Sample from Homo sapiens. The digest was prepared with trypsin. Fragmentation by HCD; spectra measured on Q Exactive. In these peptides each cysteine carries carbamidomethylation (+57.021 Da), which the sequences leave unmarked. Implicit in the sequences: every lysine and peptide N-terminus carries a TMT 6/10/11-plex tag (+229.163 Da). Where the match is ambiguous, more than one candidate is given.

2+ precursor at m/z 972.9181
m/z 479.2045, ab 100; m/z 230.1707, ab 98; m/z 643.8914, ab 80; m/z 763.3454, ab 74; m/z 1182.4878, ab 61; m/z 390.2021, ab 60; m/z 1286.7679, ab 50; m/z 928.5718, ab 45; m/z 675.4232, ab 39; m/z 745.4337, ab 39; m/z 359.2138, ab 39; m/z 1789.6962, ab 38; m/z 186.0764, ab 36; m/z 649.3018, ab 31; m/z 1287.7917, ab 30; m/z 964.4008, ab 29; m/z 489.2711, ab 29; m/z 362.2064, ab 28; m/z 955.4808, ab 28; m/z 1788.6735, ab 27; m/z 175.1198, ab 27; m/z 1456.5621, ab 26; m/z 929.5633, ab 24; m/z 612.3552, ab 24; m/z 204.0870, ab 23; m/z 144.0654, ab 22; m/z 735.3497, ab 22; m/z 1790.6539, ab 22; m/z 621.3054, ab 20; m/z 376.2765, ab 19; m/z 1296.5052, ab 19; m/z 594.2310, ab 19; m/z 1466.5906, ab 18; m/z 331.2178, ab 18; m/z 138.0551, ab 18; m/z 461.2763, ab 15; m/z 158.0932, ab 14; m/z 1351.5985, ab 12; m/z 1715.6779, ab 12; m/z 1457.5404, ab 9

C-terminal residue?
Arginine (R)

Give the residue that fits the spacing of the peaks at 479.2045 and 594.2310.
Measured gap 115.0265 versus residue mass 115.0269: a match to aspartate (D).

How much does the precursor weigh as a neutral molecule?
1943.822 Da, calculated as (m/z − 1.00728) × 2.

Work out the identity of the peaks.
m/z 175.1198: y1
m/z 479.2045: y4
m/z 594.2310: y5
m/z 1182.4878: y11
m/z 1456.5621: y13
m/z 390.2021: b1
m/z 489.2711: b2
m/z 649.3018: b3
m/z 763.3454: b4
m/z 1351.5985: b10
m/z 158.0932: y1-NH3
m/z 362.2064: a1
m/z 461.2763: a2
m/z 621.3054: a3
m/z 735.3497: a4
m/z 964.4008: p-NH3^2+
m/z 230.1707: whole tag

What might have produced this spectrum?
CVCNPGFTGEDCGSR
Conf.: 99%

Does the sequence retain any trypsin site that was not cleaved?
No missed cleavages.

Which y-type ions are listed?
y1, y4, y5, y11 and y13.

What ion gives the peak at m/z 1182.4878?
Peak at m/z 1182.4878, assigned y11: the last 11 residues (PGFTGEDCGSR), charge 1+.